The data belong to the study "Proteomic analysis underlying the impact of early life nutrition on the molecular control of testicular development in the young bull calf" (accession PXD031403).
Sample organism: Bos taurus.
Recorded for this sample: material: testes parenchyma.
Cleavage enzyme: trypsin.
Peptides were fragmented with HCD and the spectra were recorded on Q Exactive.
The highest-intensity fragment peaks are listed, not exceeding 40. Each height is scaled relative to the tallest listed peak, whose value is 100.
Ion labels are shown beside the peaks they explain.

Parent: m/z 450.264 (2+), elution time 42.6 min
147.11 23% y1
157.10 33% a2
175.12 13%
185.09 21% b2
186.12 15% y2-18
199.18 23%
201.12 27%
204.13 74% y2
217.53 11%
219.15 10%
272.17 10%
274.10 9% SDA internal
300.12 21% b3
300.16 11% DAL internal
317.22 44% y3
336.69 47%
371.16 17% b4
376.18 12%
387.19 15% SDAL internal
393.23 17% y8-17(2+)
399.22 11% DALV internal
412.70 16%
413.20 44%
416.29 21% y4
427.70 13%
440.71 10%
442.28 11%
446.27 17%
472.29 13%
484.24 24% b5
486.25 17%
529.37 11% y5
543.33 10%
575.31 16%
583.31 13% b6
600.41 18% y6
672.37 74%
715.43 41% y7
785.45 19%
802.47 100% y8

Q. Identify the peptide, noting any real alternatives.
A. PSDALVLGK, 99%

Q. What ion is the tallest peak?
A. The peak at m/z 802.47 is y8: the last 8 residues (SDALVLGK), charge 1+.